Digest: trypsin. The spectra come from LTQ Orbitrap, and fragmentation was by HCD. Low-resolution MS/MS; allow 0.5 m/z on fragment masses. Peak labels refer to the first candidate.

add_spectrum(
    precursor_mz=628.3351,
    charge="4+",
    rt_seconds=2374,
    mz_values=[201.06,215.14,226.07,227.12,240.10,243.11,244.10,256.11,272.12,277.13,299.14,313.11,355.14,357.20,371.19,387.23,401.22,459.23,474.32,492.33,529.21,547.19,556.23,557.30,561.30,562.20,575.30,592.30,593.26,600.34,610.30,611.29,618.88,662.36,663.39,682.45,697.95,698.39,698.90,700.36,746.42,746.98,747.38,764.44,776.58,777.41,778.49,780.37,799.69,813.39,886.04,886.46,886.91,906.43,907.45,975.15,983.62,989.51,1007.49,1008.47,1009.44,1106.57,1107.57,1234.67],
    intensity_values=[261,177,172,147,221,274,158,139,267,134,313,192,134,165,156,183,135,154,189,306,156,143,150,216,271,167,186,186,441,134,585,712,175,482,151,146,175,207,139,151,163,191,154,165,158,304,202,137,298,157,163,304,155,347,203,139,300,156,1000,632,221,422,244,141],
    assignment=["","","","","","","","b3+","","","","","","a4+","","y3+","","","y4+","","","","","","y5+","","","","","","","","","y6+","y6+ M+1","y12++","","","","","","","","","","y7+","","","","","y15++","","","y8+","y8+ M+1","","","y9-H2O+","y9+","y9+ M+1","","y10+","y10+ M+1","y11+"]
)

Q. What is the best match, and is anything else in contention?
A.
- LAAELNKFM[Oxidation]LEKVTEDTSSVLR [near certain]